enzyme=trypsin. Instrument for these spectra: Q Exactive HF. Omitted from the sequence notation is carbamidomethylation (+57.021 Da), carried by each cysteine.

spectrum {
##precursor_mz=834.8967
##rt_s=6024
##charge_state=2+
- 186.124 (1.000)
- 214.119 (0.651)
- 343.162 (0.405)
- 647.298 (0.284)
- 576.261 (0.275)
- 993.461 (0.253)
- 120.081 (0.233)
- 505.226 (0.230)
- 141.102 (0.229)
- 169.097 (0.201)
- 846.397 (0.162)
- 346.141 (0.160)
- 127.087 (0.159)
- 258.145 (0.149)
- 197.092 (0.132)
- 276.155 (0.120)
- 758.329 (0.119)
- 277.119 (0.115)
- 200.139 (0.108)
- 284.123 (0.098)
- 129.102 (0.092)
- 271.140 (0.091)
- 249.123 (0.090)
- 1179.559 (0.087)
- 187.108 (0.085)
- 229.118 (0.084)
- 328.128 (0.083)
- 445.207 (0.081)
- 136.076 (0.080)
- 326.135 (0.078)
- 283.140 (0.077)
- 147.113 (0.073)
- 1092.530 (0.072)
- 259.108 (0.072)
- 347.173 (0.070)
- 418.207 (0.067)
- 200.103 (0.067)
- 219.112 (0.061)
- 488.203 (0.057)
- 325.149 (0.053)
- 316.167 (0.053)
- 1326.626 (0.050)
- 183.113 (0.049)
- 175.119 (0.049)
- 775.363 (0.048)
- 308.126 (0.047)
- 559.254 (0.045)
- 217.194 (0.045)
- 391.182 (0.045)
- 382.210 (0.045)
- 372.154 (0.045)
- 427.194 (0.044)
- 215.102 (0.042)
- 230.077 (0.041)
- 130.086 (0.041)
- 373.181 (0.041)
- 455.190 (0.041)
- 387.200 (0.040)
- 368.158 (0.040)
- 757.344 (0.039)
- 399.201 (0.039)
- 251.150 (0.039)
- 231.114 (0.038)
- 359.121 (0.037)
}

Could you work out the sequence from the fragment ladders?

For the precursor at m/z 834.8967 in charge state 2+, the neutral mass is 1667.779 Da.

y series (read from the C-terminus; start 19.018, water plus a proton):
y1 147.113: +128.095 = K
y2 276.155: +129.042 = E
y3 391.182: +115.027 = D
y4 505.226: +114.044 = N
y5 576.261: +71.035 = A
y6 647.298: +71.037 = A
y7 775.363: +128.065 = Q
y8 846.397: +71.034 = A
y9 993.461: +147.064 = F
y10 1092.530: +99.069 = V
y11 1179.559: +87.029 = S
y12 1326.626: +147.067 = F
Delta (MH+ - last y): 342.16 = a gap, not read here

The b ladder begins at 1.007 (a proton) and is read from the N-terminus:
b2 214.119: +213.112 = tentatively G + R, or N + V, order unknown
b3 343.162: +129.043 = E

Together the steps give [gap 213.112]EFSVFAQAANDEK, with each open stretch written as its mass.

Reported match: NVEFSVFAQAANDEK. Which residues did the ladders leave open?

213.112: NV, 213.111 by calculation
Its calculated mass is 1667.779 Da, and the precursor gives 1667.779.

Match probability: 0.99
Fragment assignments:
- a2, 186.124
- b2, 214.119
- b3, 343.162
- y6, 647.298
- y5, 576.261
- y9, 993.461
- F immonium, 120.081
- y4, 505.226
- SV-H2O internal, 169.097
- y8, 846.397
- y2-H2O, 258.145
- b2-NH3, 197.092
- y2, 276.155
- y7-NH3, 758.329
- EF internal, 277.119
- y1-H2O, 129.102
- AQA internal, 271.140
- EF-CO internal, 249.123
- y11, 1179.559
- SV internal, 187.108
- VE internal, 229.118
- b3-NH3, 326.135
- y1, 147.113
- y10, 1092.530
- EF-H2O internal, 259.108
- FAQ internal, 347.173
- FAQA internal, 418.207
- AQ internal, 200.103
- FA internal, 219.112
- y4-NH3, 488.203
- b3-H2O, 325.149
- y12, 1326.626
- y7, 775.363
- b5-H2O, 559.254
- y3, 391.182
- AAND internal, 372.154
- ND internal, 230.077
- y1-NH3, 130.086
- y7-H2O, 757.344
- NDE internal, 359.121